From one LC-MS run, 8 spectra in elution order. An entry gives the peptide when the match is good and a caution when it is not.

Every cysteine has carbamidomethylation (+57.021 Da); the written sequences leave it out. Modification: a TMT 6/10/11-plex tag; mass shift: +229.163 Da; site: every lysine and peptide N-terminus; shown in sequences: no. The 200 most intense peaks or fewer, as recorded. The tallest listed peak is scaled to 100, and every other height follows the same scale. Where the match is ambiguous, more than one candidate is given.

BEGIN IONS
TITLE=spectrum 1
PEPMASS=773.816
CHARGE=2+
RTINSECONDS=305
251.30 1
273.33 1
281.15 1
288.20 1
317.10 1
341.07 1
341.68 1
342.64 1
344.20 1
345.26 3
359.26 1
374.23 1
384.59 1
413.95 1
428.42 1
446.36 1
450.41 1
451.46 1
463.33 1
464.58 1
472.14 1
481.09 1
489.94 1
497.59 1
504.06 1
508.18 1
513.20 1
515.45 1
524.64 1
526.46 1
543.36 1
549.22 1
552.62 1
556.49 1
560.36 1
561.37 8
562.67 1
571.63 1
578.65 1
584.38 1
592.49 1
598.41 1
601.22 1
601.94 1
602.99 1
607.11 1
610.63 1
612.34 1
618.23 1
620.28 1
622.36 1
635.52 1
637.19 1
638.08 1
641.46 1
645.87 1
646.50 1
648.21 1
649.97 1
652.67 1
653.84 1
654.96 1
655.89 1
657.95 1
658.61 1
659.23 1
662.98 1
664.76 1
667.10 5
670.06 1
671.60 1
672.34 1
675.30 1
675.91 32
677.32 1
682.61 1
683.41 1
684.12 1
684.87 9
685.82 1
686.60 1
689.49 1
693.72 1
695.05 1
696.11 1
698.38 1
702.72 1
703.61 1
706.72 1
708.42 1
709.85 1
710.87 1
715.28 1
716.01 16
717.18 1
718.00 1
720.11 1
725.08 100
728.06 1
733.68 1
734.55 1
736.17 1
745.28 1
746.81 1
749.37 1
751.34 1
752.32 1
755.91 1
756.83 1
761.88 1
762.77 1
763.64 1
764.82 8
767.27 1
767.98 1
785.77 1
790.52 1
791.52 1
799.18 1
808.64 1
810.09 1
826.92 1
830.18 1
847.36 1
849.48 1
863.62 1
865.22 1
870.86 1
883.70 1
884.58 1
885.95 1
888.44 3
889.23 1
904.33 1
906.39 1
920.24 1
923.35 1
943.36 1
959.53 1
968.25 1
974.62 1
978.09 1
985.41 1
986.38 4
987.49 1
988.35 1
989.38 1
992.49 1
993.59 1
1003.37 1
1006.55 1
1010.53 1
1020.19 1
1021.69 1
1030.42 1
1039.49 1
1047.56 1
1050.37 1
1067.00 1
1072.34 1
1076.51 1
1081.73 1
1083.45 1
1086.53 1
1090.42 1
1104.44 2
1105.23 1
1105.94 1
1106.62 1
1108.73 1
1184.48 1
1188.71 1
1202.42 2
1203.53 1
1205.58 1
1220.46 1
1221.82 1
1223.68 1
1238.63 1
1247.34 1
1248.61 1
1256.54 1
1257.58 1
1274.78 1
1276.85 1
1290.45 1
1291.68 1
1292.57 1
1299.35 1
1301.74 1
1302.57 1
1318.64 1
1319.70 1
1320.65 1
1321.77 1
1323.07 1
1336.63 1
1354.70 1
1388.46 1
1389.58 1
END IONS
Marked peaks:
b1	345.26
b3	561.37
p-H3PO4++	725.08
p-H2O++	764.82
y7-H3PO4	888.44
y7	986.38
y7 iso1	987.49
ID: DTDHS(ph)RS(ph)PSR
Probability correct: 85%
Next best: something else (prob. 15%)

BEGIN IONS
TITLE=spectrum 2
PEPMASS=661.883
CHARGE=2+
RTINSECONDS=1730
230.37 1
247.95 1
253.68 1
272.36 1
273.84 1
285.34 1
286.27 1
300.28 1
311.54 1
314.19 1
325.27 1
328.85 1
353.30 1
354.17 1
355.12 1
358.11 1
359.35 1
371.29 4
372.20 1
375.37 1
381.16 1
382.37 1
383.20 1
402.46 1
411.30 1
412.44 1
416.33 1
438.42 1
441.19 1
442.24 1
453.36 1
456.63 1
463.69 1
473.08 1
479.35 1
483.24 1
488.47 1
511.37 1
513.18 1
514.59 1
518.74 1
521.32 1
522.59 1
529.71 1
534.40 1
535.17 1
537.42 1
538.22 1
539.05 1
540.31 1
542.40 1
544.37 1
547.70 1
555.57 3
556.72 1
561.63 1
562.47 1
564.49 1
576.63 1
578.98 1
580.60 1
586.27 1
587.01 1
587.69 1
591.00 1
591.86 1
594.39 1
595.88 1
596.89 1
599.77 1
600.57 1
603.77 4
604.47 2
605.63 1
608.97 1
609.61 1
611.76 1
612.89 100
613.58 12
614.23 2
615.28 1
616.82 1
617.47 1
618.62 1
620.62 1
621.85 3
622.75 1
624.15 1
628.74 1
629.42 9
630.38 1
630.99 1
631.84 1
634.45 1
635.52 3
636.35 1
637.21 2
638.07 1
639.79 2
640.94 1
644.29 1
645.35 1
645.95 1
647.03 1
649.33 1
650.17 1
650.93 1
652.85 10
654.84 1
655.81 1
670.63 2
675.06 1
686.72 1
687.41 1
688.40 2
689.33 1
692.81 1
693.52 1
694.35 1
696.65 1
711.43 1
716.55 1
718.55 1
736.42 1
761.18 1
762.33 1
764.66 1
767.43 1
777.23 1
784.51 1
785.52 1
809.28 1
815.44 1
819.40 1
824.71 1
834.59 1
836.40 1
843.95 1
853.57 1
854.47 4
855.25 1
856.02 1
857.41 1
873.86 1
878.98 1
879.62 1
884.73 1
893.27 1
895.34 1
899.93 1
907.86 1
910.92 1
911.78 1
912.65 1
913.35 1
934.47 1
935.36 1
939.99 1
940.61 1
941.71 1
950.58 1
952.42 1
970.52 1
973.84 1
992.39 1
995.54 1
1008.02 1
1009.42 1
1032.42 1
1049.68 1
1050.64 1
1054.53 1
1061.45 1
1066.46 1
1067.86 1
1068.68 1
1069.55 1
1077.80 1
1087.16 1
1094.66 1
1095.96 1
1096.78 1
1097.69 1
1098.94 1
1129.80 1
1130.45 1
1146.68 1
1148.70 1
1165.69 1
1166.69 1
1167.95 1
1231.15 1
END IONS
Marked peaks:
y3	371.29
y3 iso1	372.20
p-H3PO4++	612.89
y5	635.52
y5 iso1	636.35
p-H2O++	652.85
b4-H3PO4	854.47
ID: KTPS(ph)PVR
Probability correct: 80%
Next best: something else (prob. 20%)

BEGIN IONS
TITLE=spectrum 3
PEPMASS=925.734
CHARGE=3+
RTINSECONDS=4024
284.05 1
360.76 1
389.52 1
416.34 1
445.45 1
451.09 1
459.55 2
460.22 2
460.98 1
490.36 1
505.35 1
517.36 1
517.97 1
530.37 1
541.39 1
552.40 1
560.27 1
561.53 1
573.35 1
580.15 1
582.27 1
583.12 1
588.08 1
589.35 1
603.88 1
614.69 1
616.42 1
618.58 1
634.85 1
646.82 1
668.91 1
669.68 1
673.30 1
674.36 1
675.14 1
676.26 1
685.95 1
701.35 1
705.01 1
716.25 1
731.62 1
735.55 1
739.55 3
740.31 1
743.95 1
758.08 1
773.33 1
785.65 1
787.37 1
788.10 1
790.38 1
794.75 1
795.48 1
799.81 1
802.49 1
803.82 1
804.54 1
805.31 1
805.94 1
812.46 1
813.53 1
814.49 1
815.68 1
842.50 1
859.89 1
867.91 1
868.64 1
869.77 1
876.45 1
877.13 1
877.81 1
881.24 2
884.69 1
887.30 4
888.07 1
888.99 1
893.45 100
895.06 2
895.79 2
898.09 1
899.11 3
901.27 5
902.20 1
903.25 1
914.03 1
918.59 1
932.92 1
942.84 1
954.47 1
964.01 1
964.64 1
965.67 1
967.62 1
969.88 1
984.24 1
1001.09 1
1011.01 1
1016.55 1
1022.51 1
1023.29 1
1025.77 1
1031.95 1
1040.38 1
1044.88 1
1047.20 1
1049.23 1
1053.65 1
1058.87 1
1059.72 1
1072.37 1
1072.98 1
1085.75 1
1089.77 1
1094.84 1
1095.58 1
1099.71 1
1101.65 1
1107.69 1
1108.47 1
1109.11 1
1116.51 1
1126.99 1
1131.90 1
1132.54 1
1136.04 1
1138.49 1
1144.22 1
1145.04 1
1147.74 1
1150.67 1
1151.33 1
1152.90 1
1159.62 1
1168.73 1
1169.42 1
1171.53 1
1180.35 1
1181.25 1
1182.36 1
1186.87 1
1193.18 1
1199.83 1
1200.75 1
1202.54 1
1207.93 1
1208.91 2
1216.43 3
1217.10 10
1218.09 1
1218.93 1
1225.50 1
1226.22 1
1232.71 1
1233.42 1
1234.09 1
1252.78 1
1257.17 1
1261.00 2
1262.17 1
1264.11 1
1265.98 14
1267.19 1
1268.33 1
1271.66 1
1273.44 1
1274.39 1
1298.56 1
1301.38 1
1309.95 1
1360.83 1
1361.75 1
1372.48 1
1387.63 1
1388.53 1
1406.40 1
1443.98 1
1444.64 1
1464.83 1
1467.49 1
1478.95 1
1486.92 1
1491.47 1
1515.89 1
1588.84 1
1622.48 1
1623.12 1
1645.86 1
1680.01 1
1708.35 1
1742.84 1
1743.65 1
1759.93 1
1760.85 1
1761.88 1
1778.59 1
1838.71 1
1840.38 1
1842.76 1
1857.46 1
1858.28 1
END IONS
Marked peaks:
y11++	739.55
p-H3PO4+++	893.45
y6-NH3	901.27
y6-NH3 iso1	902.20
b18-H3PO4++	1216.43
b18++	1265.98
ID: GEAEQS(ph)EEEGEEEDKAEDAR
Probability correct: 60%
Next best: something else (prob. 40%)

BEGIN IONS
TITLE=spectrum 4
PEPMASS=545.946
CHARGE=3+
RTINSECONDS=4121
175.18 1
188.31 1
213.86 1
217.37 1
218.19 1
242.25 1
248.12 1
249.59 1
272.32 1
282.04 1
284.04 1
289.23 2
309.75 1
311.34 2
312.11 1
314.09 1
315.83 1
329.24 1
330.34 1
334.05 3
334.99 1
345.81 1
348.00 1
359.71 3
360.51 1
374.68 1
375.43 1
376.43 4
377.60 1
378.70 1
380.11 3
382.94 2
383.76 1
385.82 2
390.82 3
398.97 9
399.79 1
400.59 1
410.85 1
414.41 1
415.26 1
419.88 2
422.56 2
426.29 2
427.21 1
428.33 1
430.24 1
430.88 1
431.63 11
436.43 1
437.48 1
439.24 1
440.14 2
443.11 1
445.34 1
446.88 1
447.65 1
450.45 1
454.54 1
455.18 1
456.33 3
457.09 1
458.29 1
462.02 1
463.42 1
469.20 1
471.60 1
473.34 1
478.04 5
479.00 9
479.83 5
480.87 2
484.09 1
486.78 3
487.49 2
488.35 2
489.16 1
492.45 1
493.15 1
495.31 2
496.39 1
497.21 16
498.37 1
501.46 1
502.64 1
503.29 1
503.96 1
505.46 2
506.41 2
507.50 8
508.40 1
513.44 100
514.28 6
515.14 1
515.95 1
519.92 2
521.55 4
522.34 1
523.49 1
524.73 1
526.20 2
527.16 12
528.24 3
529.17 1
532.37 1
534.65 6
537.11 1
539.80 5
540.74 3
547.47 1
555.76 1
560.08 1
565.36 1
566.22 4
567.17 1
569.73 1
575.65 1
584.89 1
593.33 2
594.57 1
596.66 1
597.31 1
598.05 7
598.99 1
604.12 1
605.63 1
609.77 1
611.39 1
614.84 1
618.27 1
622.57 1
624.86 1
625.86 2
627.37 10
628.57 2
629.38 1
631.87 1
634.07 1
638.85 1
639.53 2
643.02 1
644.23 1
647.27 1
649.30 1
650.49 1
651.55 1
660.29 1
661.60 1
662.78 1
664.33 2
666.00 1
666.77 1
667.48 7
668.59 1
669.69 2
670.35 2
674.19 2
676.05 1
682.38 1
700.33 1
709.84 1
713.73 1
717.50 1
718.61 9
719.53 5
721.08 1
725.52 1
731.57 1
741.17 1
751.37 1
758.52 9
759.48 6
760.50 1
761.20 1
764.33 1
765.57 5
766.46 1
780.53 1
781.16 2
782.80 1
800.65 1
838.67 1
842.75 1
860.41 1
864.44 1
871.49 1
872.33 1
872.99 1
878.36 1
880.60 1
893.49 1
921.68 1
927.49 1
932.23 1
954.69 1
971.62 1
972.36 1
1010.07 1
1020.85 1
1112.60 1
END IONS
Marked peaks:
y7-H3PO4++	390.82
y3	426.29
y3 iso1	427.21
y7-NH3++	431.63
y8-H3PO4++	456.33
b8-H2O++	478.04
b8++	486.78
y4-H3PO4	495.31
y4-H3PO4 iso1	496.39
p-H3PO4+++	513.44
y10-H3PO4++	534.65
y5-H3PO4	566.22
y5-H3PO4 iso1	567.17
y4	593.33
b5	627.37
y6-H3PO4	667.48
y6-H3PO4 iso1	668.59
b6	758.52
ID: AVAGVMITAS(ph)HNR
Probability correct: 95%

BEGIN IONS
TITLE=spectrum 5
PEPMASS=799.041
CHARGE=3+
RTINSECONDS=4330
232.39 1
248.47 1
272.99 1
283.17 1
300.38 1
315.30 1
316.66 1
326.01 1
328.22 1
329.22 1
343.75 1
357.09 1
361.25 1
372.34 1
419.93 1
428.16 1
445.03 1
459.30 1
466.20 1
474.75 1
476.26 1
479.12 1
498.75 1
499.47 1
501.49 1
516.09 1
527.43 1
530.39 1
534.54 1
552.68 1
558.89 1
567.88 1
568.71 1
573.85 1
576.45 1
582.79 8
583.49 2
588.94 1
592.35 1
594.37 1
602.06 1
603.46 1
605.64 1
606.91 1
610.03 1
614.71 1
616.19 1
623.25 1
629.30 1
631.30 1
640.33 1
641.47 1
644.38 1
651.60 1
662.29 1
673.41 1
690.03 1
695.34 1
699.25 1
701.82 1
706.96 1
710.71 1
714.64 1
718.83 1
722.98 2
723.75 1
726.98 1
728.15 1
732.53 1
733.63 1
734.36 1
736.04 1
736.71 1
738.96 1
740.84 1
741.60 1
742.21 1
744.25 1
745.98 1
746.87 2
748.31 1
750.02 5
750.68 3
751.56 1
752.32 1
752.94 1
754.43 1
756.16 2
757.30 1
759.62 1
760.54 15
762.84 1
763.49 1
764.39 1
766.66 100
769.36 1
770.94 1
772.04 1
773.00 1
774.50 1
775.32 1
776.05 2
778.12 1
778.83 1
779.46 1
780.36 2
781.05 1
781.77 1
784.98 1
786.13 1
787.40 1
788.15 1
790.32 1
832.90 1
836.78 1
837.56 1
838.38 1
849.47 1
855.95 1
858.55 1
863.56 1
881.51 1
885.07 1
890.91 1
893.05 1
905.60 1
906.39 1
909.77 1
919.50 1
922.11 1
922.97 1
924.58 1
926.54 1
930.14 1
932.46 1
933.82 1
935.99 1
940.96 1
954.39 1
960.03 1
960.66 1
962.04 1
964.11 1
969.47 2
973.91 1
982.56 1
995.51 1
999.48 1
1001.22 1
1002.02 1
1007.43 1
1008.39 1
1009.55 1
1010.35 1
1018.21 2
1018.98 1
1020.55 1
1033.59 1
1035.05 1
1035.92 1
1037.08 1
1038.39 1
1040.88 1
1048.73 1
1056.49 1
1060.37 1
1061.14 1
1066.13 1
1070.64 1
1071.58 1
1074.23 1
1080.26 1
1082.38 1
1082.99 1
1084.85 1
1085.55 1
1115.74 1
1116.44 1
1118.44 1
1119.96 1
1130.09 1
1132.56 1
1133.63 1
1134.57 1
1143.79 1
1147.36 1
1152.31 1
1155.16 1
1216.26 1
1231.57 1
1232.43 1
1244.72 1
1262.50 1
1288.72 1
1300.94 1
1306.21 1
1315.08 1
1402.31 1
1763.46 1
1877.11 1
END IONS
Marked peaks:
y10++	582.79
p-H3PO4+++	766.66
b13-H3PO4++	969.47
ID: S(ph)KSCDDGLNTFRDEGR
Probability correct: 45%
Next best: SKS(ph)CDDGLNTFRDEGR (prob. 45%)

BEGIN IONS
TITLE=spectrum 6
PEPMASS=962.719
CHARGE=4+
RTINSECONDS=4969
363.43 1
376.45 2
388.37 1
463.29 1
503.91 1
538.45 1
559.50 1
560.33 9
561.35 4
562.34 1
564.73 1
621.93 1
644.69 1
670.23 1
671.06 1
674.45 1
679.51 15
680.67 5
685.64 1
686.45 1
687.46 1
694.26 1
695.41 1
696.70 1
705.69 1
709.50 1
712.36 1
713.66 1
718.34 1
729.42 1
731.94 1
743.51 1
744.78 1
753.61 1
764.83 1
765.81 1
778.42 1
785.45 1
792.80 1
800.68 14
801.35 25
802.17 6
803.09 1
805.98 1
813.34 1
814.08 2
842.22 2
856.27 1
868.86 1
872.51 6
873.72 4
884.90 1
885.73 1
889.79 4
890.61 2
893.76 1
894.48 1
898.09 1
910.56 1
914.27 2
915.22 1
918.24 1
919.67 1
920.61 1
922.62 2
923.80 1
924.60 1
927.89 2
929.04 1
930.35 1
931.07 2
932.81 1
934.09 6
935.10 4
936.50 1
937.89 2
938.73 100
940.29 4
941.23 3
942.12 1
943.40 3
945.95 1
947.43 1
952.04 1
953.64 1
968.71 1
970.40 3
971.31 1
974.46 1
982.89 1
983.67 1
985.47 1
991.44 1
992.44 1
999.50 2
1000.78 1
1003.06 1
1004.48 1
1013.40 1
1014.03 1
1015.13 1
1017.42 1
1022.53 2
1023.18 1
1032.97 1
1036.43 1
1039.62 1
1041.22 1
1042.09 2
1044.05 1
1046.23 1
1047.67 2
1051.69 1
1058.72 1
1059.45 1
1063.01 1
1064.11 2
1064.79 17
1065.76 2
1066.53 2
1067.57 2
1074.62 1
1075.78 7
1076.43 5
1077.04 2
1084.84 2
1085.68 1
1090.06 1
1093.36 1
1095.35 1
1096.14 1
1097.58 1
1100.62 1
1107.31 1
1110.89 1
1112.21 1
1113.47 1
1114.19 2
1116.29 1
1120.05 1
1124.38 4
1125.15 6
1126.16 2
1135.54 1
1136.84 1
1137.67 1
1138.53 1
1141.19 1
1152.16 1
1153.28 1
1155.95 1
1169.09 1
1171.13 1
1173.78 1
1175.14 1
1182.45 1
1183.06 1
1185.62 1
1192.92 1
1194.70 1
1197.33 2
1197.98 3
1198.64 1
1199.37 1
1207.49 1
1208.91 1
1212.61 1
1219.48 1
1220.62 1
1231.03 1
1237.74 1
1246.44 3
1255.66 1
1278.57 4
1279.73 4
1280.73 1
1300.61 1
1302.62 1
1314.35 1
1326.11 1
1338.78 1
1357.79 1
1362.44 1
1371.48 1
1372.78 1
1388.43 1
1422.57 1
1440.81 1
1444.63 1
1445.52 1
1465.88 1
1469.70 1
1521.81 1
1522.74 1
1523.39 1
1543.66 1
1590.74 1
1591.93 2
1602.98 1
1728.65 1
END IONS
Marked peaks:
y1	376.45
y3	560.33
y3 iso1	561.35
b12++	679.51
b15++	801.35
y7-H3PO4	872.51
y7	970.40
y7 iso1	971.31
y19++	1124.38
ID: ASAPRPPPAPADGADPAPVEESEARPDGEGS(ph)PSK
Probability correct: 90%

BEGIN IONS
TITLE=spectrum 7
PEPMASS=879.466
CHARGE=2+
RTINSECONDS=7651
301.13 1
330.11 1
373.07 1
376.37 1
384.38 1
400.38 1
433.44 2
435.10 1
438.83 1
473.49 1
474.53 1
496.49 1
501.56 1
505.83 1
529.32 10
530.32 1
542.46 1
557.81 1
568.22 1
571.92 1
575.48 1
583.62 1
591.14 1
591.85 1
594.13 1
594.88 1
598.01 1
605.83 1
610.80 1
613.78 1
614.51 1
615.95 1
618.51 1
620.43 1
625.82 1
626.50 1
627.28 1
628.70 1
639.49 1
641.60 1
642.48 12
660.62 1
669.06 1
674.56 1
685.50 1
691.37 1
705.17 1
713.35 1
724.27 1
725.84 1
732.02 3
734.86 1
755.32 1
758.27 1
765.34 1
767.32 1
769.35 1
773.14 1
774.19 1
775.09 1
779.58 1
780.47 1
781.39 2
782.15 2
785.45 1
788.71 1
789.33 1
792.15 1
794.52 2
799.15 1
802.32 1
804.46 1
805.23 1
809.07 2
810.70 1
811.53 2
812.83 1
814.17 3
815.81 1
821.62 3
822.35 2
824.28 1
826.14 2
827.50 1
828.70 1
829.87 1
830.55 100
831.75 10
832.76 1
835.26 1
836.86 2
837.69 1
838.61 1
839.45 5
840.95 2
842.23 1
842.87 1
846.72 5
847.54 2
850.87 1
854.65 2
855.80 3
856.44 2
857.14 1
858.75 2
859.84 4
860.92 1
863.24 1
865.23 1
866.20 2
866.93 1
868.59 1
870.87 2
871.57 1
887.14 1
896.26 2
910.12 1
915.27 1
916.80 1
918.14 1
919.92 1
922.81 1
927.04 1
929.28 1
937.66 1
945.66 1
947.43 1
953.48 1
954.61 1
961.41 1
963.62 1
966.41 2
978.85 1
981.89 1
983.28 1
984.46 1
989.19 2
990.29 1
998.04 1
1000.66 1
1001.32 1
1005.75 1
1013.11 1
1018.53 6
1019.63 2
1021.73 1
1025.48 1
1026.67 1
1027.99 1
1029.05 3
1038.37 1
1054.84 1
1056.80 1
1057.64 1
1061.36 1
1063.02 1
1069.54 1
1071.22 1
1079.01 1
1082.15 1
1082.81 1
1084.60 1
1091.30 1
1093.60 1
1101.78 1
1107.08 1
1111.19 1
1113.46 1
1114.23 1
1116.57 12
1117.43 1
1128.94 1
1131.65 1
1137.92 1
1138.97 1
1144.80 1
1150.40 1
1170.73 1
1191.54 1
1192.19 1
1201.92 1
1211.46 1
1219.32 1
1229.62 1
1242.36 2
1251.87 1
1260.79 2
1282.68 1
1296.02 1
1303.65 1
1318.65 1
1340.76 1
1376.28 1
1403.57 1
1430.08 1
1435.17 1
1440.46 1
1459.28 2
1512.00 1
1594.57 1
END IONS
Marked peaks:
b3	529.32
b3 iso1	530.32
b4	642.48
p-H3PO4++	830.55
y7-H3PO4	1018.53
y7	1116.57
y7 iso1	1117.43
ID: VAEIPFNS(ph)TNK
Probability correct: 90%
Next best: VAEIPFNST(ph)NK (prob. 10%)

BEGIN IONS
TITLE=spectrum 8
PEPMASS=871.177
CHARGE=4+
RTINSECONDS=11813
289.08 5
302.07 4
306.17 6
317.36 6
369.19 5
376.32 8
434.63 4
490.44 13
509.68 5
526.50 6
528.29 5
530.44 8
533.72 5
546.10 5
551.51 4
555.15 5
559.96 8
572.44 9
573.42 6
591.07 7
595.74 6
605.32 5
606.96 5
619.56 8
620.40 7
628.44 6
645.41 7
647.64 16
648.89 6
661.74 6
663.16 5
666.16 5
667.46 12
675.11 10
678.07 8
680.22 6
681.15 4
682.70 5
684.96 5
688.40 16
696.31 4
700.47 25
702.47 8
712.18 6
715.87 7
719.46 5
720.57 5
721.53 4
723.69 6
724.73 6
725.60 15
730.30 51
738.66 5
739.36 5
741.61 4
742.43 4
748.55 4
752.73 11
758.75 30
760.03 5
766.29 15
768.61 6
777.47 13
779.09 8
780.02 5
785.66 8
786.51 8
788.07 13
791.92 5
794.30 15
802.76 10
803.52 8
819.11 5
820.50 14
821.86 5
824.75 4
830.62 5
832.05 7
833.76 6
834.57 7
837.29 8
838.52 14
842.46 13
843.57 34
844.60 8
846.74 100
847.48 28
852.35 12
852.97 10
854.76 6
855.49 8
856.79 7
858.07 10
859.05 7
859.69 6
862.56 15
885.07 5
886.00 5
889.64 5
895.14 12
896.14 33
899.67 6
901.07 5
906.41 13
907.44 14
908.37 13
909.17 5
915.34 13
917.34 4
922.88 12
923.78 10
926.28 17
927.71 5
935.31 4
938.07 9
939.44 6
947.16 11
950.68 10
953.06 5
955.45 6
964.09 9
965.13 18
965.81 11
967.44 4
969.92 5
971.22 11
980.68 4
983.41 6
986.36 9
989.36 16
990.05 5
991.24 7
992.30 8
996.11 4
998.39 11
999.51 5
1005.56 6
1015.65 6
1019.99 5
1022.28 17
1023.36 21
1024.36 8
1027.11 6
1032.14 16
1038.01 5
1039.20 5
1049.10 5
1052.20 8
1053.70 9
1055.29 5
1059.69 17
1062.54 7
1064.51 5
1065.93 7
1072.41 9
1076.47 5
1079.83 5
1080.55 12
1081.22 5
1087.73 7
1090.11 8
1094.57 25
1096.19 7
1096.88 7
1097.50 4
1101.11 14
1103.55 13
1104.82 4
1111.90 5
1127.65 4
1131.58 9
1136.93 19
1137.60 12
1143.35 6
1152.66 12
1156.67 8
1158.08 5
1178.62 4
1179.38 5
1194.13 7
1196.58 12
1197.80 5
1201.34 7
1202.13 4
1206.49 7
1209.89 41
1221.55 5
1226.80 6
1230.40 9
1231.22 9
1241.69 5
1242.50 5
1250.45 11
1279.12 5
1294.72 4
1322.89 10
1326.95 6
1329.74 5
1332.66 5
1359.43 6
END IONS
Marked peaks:
y16+++	730.30
y6	766.29
p-H3PO4++++	846.74
y21+++	896.14
b8	926.28
b9	983.41
y8	1023.36
y8 iso1	1024.36
b17++	1080.55
y16++	1094.57
b18++	1136.93
b20++	1230.40
ID: SPGTPAGEGSGS(ph)PPKWQIGEQEFEALMR
Probability correct: 55%
Next best: SPGT(ph)PAGEGSGSPPKWQIGEQEFEALMR (prob. 20%); SPGTPAGEGS(ph)GSPPKWQIGEQEFEALMR (prob. 10%); S(ph)PGTPAGEGSGSPPKWQIGEQEFEALMR (prob. 10%)

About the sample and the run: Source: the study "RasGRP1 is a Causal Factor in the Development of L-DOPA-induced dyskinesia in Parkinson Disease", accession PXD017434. Source organism: Mus musculus. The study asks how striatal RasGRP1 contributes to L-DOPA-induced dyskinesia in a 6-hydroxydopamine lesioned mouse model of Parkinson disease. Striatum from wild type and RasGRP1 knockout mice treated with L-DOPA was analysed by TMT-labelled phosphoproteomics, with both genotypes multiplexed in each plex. Sample conditions: material: striatum; treatment: L-DOPA; extract: phosphopeptide enrichment (Fe-NTA). Digestion protease: trypsin. Fragment spectra were generated by CID and measured on Orbitrap Fusion. Fragment m/z values are accurate only to about 0.5.